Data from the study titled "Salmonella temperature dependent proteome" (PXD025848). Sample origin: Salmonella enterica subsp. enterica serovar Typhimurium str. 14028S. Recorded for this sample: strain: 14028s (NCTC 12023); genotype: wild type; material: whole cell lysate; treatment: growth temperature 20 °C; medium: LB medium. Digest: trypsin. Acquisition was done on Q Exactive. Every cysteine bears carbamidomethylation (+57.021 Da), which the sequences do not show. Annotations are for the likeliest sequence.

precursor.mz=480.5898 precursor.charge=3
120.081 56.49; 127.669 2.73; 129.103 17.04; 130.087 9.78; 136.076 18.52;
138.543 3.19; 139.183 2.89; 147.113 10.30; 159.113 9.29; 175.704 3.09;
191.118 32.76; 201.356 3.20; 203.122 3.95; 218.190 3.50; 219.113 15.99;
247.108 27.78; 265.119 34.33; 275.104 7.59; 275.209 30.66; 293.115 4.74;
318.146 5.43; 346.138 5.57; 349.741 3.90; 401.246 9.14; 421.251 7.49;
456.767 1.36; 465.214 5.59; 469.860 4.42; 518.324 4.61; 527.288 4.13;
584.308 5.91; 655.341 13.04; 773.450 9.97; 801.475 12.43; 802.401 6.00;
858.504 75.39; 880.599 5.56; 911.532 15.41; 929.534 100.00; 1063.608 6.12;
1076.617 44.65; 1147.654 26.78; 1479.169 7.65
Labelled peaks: 929.53 -> y9, 858.50 -> y8, 120.08 -> F immonium, 1076.62 -> y10, 265.12 -> a2, 191.12 -> internal AF-CO, 275.21 -> y2, 1147.65 -> y11, 136.08 -> Y immonium, 129.10 -> y1-H2O, 219.11 -> internal AF, 911.53 -> y9-H2O, 801.48 -> y7, 147.11 -> y1, 130.09 -> y1-NH3, 401.25 -> y7^2+, 275.10 -> b2-H2O, 421.25 -> y8-NH3^2+, 346.14 -> b3-H2O, 293.12 -> b2, 518.32 -> y4, 456.77 -> y9-NH3^2+
Putative peptide: EYAFAGPSVKDKK
Confidence in the match: confident
Also possible: none close
Formula: C66H102N16O20
Theoretical neutral mass: 1438.7456 Da
Explained intensity: 80%
Cleavages seen: 8 of 12
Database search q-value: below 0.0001
Observed mass: 1438.748 Da